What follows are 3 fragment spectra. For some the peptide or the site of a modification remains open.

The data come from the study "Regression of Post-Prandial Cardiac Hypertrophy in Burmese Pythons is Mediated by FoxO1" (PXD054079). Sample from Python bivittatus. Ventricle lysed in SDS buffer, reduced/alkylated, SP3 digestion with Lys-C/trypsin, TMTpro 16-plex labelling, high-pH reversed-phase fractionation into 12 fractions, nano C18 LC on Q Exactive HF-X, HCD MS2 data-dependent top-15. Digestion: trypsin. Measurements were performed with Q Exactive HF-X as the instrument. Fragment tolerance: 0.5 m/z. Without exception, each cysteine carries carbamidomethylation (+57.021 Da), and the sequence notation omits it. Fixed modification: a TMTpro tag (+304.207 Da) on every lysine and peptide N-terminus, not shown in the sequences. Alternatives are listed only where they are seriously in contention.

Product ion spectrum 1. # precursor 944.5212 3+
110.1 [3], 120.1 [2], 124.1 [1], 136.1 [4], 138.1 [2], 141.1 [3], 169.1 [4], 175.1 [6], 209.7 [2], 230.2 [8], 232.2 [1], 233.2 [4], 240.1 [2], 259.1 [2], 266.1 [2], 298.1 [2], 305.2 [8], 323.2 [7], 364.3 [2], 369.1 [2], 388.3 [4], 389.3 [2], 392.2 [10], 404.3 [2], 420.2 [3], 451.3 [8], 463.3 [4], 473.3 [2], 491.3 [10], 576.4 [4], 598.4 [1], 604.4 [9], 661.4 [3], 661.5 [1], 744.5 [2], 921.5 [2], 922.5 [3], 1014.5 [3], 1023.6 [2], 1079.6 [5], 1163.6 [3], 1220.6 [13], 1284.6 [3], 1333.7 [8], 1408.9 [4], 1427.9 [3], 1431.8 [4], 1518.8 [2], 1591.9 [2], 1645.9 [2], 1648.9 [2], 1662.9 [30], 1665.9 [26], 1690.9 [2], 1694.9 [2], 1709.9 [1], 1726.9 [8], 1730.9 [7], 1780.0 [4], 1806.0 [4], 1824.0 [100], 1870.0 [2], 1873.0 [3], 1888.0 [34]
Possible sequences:
1) RQM[+15.9949]ANQNPVVSTSLTESTLK with an M+3 precursor (prob. 30%)
2) DRCWTVIKDGHM[+15.9949]VSAK (prob. 15%)
Explained peaks (best match):
110.1 [3] = n/a, 120.1 [2] = n/a, 124.1 [1] = n/a, 136.1 [4] = n/a, 138.1 [2] = n/a, 141.1 [3] = n/a, 169.1 [4] = n/a, 175.1 [6] = n/a, 209.7 [2] = n/a, 230.2 [8] = n/a, 232.2 [1] = n/a, 233.2 [4] = n/a, 240.1 [2] = n/a, 259.1 [2] = n/a, 266.1 [2] = n/a, 298.1 [2] = n/a, 305.2 [8] = n/a, 323.2 [7] = n/a, 364.3 [2] = n/a, 369.1 [2] = n/a, 388.3 [4] = n/a, 389.3 [2] = n/a, 392.2 [10] = n/a, 404.3 [2] = b4++, 420.2 [3] = n/a, 451.3 [8] = y1, 463.3 [4] = n/a, 473.3 [2] = n/a, 491.3 [10] = n/a, 576.4 [4] = n/a, 598.4 [1] = n/a, 604.4 [9] = n/a, 661.4 [3] = n/a, 661.5 [1] = n/a, 744.5 [2] = n/a, 921.5 [2] = b5, 922.5 [3] = n/a, 1014.5 [3] = n/a, 1023.6 [2] = n/a, 1079.6 [5] = n/a, 1163.6 [3] = b7, 1220.6 [13] = n/a, 1284.6 [3] = n/a, 1333.7 [8] = n/a, 1408.9 [4] = n/a, 1427.9 [3] = n/a, 1431.8 [4] = n/a, 1518.8 [2] = n/a, 1591.9 [2] = n/a, 1645.9 [2] = n/a, 1648.9 [2] = y13-NH3, 1662.9 [30] = n/a, 1665.9 [26] = y13, 1690.9 [2] = n/a, 1694.9 [2] = n/a, 1709.9 [1] = n/a, 1726.9 [8] = n/a, 1730.9 [7] = n/a, 1780.0 [4] = y14, 1806.0 [4] = n/a, 1824.0 [100] = n/a, 1870.0 [2] = n/a, 1873.0 [3] = n/a, 1888.0 [34] = n/a

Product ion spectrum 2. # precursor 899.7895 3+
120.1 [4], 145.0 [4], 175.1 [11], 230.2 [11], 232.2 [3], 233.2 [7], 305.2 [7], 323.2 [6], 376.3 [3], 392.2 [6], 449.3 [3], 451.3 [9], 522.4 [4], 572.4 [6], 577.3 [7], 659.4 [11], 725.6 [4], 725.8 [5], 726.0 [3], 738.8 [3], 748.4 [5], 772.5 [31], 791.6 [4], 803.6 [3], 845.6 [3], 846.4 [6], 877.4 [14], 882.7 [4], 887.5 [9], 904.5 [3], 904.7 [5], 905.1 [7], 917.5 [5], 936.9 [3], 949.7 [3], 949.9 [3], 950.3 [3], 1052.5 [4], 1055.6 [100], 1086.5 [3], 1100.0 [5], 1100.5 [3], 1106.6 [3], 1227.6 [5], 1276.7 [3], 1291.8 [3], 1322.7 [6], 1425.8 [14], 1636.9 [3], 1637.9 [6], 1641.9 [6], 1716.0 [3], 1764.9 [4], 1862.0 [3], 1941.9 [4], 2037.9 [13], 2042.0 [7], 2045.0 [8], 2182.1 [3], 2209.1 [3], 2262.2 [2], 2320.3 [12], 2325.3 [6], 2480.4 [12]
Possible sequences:
1) AGSGLHPRGESPAASPAGGDRSGGSR with an M+2 precursor (prob. 50%)
Explained peaks:
120.1 [4] = n/a, 145.0 [4] = n/a, 175.1 [11] = y1, 230.2 [11] = n/a, 232.2 [3] = y5++, 233.2 [7] = n/a, 305.2 [7] = n/a, 323.2 [6] = n/a, 376.3 [3] = n/a, 392.2 [6] = n/a, 449.3 [3] = n/a, 451.3 [9] = y10-H2O++, 522.4 [4] = n/a, 572.4 [6] = n/a, 577.3 [7] = b4, 659.4 [11] = n/a, 725.6 [4] = n/a, 725.8 [5] = n/a, 726.0 [3] = n/a, 738.8 [3] = n/a, 748.4 [5] = n/a, 772.5 [31] = n/a, 791.6 [4] = y8, 803.6 [3] = n/a, 845.6 [3] = n/a, 846.4 [6] = n/a, 877.4 [14] = y19-H2O++, 882.7 [4] = n/a, 887.5 [9] = n/a, 904.5 [3] = n/a, 904.7 [5] = n/a, 905.1 [7] = n/a, 917.5 [5] = n/a, 936.9 [3] = n/a, 949.7 [3] = n/a, 949.9 [3] = n/a, 950.3 [3] = n/a, 1052.5 [4] = n/a, 1055.6 [100] = n/a, 1086.5 [3] = y12-NH3, 1100.0 [5] = n/a, 1100.5 [3] = n/a, 1106.6 [3] = n/a, 1227.6 [5] = y14-H2O, 1276.7 [3] = n/a, 1291.8 [3] = n/a, 1322.7 [6] = n/a, 1425.8 [14] = n/a, 1636.9 [3] = n/a, 1637.9 [6] = n/a, 1641.9 [6] = n/a, 1716.0 [3] = n/a, 1764.9 [4] = n/a, 1862.0 [3] = n/a, 1941.9 [4] = n/a, 2037.9 [13] = n/a, 2042.0 [7] = n/a, 2045.0 [8] = n/a, 2182.1 [3] = n/a, 2209.1 [3] = n/a, 2262.2 [2] = n/a, 2320.3 [12] = b22 or y25, 2325.3 [6] = n/a, 2480.4 [12] = n/a

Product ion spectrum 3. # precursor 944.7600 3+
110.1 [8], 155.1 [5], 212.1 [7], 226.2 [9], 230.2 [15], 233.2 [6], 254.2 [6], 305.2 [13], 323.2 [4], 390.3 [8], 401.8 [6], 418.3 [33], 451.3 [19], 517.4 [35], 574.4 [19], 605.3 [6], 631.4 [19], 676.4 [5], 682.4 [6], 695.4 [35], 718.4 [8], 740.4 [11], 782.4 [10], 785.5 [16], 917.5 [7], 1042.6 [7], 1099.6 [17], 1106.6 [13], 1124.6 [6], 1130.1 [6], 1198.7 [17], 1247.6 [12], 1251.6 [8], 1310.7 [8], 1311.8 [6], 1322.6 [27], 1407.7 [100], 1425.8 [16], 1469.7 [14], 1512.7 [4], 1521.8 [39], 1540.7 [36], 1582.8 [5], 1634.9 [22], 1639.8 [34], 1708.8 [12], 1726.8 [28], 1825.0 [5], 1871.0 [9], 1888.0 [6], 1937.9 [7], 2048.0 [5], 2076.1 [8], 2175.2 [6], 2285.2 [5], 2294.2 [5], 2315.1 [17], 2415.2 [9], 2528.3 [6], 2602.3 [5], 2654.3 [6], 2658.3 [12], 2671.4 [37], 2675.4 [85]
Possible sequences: no reliable match